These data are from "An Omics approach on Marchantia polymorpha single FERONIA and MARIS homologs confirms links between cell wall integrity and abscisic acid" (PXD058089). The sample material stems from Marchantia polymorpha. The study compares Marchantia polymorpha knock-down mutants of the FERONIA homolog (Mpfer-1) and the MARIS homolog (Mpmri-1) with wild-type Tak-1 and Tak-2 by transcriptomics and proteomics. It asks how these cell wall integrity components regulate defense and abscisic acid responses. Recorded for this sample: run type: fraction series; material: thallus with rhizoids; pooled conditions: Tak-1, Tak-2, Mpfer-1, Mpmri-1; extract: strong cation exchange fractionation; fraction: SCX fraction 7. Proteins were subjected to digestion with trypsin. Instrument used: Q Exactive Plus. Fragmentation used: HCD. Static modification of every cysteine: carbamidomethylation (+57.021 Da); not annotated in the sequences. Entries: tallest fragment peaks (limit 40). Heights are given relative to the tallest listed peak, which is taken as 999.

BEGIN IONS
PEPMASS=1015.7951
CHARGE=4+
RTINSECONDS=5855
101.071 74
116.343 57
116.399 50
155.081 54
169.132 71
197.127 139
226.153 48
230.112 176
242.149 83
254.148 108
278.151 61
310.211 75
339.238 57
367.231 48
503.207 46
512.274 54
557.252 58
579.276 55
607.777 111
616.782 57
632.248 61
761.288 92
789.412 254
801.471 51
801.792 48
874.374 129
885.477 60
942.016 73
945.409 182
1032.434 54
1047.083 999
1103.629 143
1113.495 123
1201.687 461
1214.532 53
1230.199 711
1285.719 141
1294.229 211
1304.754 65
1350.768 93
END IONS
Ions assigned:
- 278.151: y2 +MK
- 579.276: y5 +TAE
- 789.412: y7 +PI
- 885.477: y16^2
- 942.016: y17^2 +I
- 1047.083: y19^2 +PI
- 1103.629: y20^2 +L
- 1201.687: y22^2 +PV
- 801.471: y22^3
- 1230.199: y23^2 +G
- 1294.229: y24^2 +Q
- 1350.768: y25^2 +L
- 503.207: b6
- 632.248: b7 +E
- 761.288: b8 +E
- 874.374: b9 +L
- 945.409: b10 +A
- 1032.434: b11 +S
- 1285.719: y24-17^2
- 1113.495: b12-18
- 1214.532: b13-18
- 101.071: a2
- 155.081: int. GP
- 169.132: int. PV-28
- 197.127: int. PV
- 230.112: int. TQ
- 242.149: int. QL
- 254.148: int. GPV
- 310.211: int. PVL
- 367.231: int. GPVL
Candidates, best first:
  AGDSTAEELASVTQLQGPVLPIISERPAVELVPITAEMK (0.90)
Modifications: none
Formula: C178H299N45O60S
Precursor mass error: +1.6 ppm
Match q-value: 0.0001
Protein: 60S ribosomal protein L13 (AXG93_891s1000, A0A176VM06)
Protein positions: 135-173
Observed mass: 4059.151 Da